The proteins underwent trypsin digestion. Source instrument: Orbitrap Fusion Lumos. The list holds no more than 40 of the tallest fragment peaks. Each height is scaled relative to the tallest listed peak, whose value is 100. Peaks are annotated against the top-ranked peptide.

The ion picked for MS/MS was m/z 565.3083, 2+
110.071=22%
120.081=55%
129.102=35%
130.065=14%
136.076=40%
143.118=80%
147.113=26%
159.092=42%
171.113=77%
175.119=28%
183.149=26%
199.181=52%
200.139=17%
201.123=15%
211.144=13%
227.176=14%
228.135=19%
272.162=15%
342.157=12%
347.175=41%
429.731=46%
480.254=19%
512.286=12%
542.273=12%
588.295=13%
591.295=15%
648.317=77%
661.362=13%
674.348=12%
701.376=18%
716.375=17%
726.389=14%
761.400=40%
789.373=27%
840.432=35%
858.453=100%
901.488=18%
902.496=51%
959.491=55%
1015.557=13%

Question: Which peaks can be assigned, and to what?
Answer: 858.453 -> y8 | 143.118 -> a2 | 171.113 -> b2 | 648.317 -> y6 | 120.081 -> Imm-F | 429.731 -> y8²⁺ | 347.175 -> y3 | 761.400 -> y7 | 129.102 -> y1-H2O | 147.113 -> y1 | 183.149 -> internal PL-CO | 480.254 -> y9²⁺ | 591.295 -> y5 | 201.123 -> internal VT | 272.162 -> b3 | 211.144 -> internal PL | 512.286 -> internal PLGPF

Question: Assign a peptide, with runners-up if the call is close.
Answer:
1) AVTPLGPFPCK (very strong)